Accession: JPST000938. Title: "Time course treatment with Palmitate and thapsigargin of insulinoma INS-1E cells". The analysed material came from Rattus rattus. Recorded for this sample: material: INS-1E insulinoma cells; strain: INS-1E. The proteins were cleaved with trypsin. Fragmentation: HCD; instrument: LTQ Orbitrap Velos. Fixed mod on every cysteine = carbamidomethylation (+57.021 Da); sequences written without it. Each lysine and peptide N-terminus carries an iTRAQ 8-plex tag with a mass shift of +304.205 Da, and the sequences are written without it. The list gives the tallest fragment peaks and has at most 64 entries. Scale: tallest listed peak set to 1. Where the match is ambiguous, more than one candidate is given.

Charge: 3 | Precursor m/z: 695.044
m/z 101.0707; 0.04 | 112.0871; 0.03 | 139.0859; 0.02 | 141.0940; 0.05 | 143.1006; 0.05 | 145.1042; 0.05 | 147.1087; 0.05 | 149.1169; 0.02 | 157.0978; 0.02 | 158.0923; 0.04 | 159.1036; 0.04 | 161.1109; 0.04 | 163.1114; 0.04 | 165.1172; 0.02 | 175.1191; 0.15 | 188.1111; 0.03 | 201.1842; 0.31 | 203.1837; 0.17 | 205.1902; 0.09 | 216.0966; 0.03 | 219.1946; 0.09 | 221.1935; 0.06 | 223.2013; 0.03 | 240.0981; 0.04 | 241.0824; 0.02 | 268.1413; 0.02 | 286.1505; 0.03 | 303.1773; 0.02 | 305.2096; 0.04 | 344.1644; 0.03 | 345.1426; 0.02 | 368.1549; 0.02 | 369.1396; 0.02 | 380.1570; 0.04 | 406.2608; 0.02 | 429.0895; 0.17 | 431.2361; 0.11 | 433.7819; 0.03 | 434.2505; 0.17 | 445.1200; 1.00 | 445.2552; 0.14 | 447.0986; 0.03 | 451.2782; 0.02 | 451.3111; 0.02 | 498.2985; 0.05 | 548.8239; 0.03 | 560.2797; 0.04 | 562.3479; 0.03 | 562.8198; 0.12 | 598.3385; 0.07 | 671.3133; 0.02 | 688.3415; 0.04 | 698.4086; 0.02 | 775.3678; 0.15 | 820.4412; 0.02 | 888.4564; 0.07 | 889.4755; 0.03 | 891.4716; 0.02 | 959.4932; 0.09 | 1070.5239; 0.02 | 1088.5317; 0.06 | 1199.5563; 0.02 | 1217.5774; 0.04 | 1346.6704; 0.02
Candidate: EKEEALSQEQQR
Confidence in the match: 0.99
PTMs: only the fixed ones
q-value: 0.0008
Order taken from the database: none
Annotation:
- y1, 175.1191
- y2, 303.1773
- y3, 431.2361
- y4, 560.2797
- y5, 688.3415
- y6, 775.3678
- y7, 888.4564
- y8, 959.4932
- y9, 1088.5317
- y10, 1217.5774
- b1, 434.2505
- b2++, 433.7819
- b3++, 498.2985
- b4++, 562.8198
- b5++, 598.3385
- b7++, 698.4086
- y1-NH3, 158.0923
- y2-NH3, 286.1505
- y5-NH3, 671.3133
- y9-H2O, 1070.5239
- y10-H2O, 1199.5563
- a1, 406.2608
- internal SQE, 345.1426
- immonium Q, 101.0707
- immonium R-NH3, 112.0871
- tag ion, 305.2096